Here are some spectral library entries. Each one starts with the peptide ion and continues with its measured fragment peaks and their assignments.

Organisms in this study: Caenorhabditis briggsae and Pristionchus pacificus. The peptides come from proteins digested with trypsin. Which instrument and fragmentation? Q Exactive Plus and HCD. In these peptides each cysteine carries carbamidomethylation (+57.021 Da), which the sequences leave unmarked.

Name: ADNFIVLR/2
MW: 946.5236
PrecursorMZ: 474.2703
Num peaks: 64
67.491 141
67.495 205
70.066 124
72.082 195 imm. V
84.045 49
84.081 43
86.097 999 imm. L/I
87.045 45
87.056 370 imm. N
88.040 72 imm. D
96.468 87
102.055 106
110.072 45
115.087 53
120.081 547 imm. F
129.103 76
130.087 40
136.076 72
141.066 157
143.118 166
146.063 83
147.113 59
159.077 199 a2
175.119 295 y1
177.004 43
178.054 127
187.072 283 b2
216.123 79
219.114 58
227.066 48
230.077 61 internal-DN
233.165 266 internal-FI-28
234.123 106 internal-NF-28
245.076 174
261.159 127 internal-FI
262.120 76 internal-NF
272.172 121
276.102 90
285.156 40
288.203 149 y2
301.114 173 b3
371.241 70
385.149 98
385.257 52
387.272 556 y3
420.190 62 a4
442.278 228
445.208 55
448.181 50 b4
498.235 53
500.356 495 y4
516.244 72
545.280 41
589.345 265
616.320 52
647.425 258 y5
687.359 200
702.429 59
744.434 42 y6-17
761.468 228 y6
775.447 78
859.470 53 y7-17
876.485 52
887.458 58
Match confidence: 99%

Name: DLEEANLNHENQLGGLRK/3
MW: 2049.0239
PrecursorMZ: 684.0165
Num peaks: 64
141.102 21
147.113 21 y1
183.113 42
201.124 999 a2
215.139 18 internal-LE-28
229.118 398 b2
231.097 18 internal-EE-28
239.095 26
241.082 26 internal-EE-18
243.134 26 internal-LE
259.093 73 internal-EE
299.062 21
330.129 21 internal-EEA
340.151 15 b3-18
355.071 76
358.161 121 b3
359.028 79
429.089 146
473.320 15 y4
487.201 45 b4
530.341 183 y5
540.230 18 b5-18
558.242 17 b5
576.321 28 y10^2+
596.301 31
601.977 62
607.979 37 y16^3+
624.830 18 y11-17^2+
625.324 20
633.340 86 y11^2+
643.425 64 y6
645.671 18 y17^3+
649.334 19
662.311 15
678.011 20 parent-18^3+
681.371 21 y12-17^2+
689.880 66 y12^2+
704.314 26 b12^2+
718.371 20
738.391 39 y13-17^2+
746.904 191 y13^2+
771.488 20 y7
773.907 65 y14-17^2+
782.422 352 y14^2+
803.406 25
808.359 15
829.420 24
829.923 28
837.936 77 y15-18^2+
838.434 110 y15-17^2+
846.943 408 y15^2+
852.428 17
885.549 31
893.456 22
893.955 47
894.936 33
902.462 122 y16-18^2+
902.956 195 y16-17^2+
911.465 540 y16^2+
972.997 20
973.498 28
1014.568 36 y9
1151.631 35 y10
1265.678 24 y11
Match confidence: 99%

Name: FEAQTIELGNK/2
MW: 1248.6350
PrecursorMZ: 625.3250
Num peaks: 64
96.465 44
101.071 80 imm. Q
102.056 97 imm. E
108.165 33
108.172 34
110.072 56
120.081 866 imm. F
129.103 198 y1-18
130.086 45 y1-17
136.076 83
147.113 88 y1
167.020 52
173.128 52
175.119 93
178.053 55
183.077 59
186.092 46
197.128 37
200.103 165 internal-AQ
201.124 93
210.025 61
239.095 48
242.150 34
249.124 928 a2
261.156 51 y2
277.118 999 b2
282.181 60
283.141 43
301.152 37 y3-17
318.177 148 y3
348.155 182 b3
365.181 59
431.262 134 y4
467.205 40
469.750 44
475.207 114
476.213 160 b4
478.266 77 y9-18^2+
478.760 40 y9-17^2+
525.270 64
556.784 34
560.307 192 y5
616.315 61 parent-18^2+
616.806 64 parent-17^2+
617.295 60
652.320 72
673.388 176 y6
687.839 65
688.338 105
717.351 40
761.855 43
762.354 50
774.437 446 y7
788.387 91
859.421 44
885.471 64 y8-17
902.497 165 y8
949.397 101
951.412 93
955.512 51
956.509 68 y9-17
973.532 699 y9
1102.577 89 y10
1103.557 44
Match confidence: 99%

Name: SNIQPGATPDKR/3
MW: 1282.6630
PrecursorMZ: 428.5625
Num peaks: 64
101.071 50 imm. Q
110.072 47
115.051 89
116.071 35
120.081 106
129.103 193
130.086 82
131.118 62
136.076 49
143.082 47
147.113 204
155.082 95 internal-PG
157.061 153
159.114 48
161.092 56
167.057 58
174.088 52 a2
175.119 135 y1
181.098 34
185.056 106 b2-17
200.139 51
202.082 702 b2
203.128 257
225.124 53
226.118 75 internal-QP
227.104 43
242.150 159 internal-IQ
248.161 89
254.115 33
258.150 77 y4^2+
270.145 228 internal-ATP
272.126 56
292.663 41
298.140 79 b3-17
303.214 475 y2
309.155 72
315.167 183 b3
327.166 57 internal-PGAT
354.191 41
359.029 445
360.191 34
364.172 50
372.704 73 y7^2+
395.708 313
396.210 333
407.877 42
412.226 83 y8-18^2+
419.205 37
421.230 999 y8^2+
438.203 34
467.743 45
476.255 214 y9-18^2+
476.749 344 y9-17^2+
485.263 34 y9^2+
515.296 182 y4
524.287 35
539.247 83 internal-PGATPD
584.316 272
616.341 60 y5
649.300 45
687.386 47
707.372 93
744.401 143 y7
841.453 271 y8
Match confidence: 99%